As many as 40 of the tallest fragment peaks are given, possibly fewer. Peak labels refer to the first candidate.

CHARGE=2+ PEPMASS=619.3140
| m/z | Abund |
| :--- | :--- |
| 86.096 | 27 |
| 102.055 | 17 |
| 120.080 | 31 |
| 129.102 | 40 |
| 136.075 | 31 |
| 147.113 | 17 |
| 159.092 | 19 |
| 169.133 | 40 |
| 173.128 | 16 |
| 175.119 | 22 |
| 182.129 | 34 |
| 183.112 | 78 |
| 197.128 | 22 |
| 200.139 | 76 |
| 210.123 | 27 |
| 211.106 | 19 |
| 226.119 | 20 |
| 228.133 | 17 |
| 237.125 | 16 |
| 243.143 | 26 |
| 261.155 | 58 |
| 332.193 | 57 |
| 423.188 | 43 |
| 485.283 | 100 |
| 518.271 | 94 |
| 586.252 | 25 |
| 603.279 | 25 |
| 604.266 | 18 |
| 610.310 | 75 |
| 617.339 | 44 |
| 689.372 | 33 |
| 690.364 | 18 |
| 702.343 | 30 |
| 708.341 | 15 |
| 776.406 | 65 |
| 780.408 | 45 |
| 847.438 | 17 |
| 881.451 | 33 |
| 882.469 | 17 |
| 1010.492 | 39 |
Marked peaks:
102.055 → Imm-E
129.102 → y1-H2O+
136.075 → Imm-Y
147.113 → y1+
159.092 → Imm-W
200.139 → a2+
210.123 → b2-H2O+
211.106 → b2-NH3+
228.133 → b2+
243.143 → y2-H2O+
261.155 → y2+
332.193 → y3+
518.271 → y4+
603.279 → b5-H2O+
604.266 → b5-NH3+
610.310 → precursor-H2O++
617.339 → y5+
702.343 → b6-H2O+
780.408 → y6+
881.451 → y7+
1010.492 → y8+
Candidate: QVETYVWANK (99%)
Precursor error: -0.4 ppm; Explained intensity: 56%; Cleavages seen: 8 of 9

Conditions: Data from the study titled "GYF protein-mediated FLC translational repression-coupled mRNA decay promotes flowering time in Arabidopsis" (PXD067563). The sample under study is from Arabidopsis thaliana. Recorded for this sample: material: seedlings; time: 1 week old; genotype: gyf-1 complemented with pGYF1-GYF1-GFP; treatment: GFP-Trap pull-down; extract: GFP-Trap immunoprecipitate, on-bead digest. Proteolysis was carried out with trypsin. The instrument in this experiment was Orbitrap Eclipse; ions were fragmented by HCD.